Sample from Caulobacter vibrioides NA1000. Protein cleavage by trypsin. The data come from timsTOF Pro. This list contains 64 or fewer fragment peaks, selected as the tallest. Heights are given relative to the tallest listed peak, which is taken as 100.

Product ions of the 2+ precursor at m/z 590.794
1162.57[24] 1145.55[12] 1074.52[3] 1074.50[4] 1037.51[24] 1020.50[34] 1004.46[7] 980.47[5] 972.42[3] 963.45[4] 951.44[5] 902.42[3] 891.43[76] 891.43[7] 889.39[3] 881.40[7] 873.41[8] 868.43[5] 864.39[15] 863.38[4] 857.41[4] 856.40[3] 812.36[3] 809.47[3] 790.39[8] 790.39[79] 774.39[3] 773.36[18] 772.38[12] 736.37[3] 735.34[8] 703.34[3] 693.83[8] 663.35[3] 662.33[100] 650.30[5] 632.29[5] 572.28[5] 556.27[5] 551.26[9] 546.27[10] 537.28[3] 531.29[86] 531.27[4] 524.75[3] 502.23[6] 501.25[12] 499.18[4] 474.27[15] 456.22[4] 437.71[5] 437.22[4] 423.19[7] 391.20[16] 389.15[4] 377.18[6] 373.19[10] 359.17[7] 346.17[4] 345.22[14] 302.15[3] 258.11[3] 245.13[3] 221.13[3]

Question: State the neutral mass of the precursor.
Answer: That works out to 1179.573 Da: (m/z − 1.00728) × 2.

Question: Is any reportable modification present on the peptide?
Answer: No modification to report.

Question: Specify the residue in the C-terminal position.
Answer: Arginine, i.e. R.

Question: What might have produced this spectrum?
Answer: AAFTQMGEAVR (secure)

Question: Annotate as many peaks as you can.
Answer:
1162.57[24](n/a) 1145.55[12](n/a) 1074.52[3](n/a) 1074.50[4](n/a) 1037.51[24](n/a) 1020.50[34](y9-H2O) 1004.46[7](n/a) 980.47[5](n/a) 972.42[3](n/a) 963.45[4](n/a) 951.44[5](n/a) 902.42[3](n/a) 891.43[76](y8) 891.43[7](n/a) 889.39[3](b9-H2O) 881.40[7](n/a) 873.41[8](n/a) 868.43[5](n/a) 864.39[15](n/a) 863.38[4](n/a) 857.41[4](n/a) 856.40[3](n/a) 812.36[3](n/a) 809.47[3](n/a) 790.39[8](n/a) 790.39[79](y7) 774.39[3](n/a) 773.36[18](y7-NH3) 772.38[12](y7-H2O) 736.37[3](n/a) 735.34[8](n/a) 703.34[3](n/a) 693.83[8](n/a) 663.35[3](n/a) 662.33[100](y6) 650.30[5](b6) 632.29[5](b6-H2O) 572.28[5](n/a) 556.27[5](n/a) 551.26[9](n/a) 546.27[10](y10-H2O++) 537.28[3](n/a) 531.29[86](y5) 531.27[4](n/a) 524.75[3](n/a) 502.23[6](b5-NH3) 501.25[12](b5-H2O) 499.18[4](n/a) 474.27[15](y4) 456.22[4](n/a) 437.71[5](y8-NH3++) 437.22[4](y8-H2O++) 423.19[7](n/a) 391.20[16](b4) 389.15[4](int MGEA) 377.18[6](int FTQ) 373.19[10](b4-H2O) 359.17[7](int FTQ-H2O) 346.17[4](n/a) 345.22[14](y3) 302.15[3](n/a) 258.11[3](int GEA) 245.13[3](n/a) 221.13[3](n/a)

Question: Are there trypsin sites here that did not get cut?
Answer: Missed sites: 0.

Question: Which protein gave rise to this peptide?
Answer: Polyketide cyclase-dehydrase/lipid transport protein (CCNA_00493, A0A0H3C5J0), residues 128 to 138.

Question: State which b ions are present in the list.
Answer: b4 and b6.

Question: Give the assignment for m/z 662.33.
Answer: The annotation at m/z 662.33 is y6, which stands for the last 6 residues (MGEAVR), charge 1+.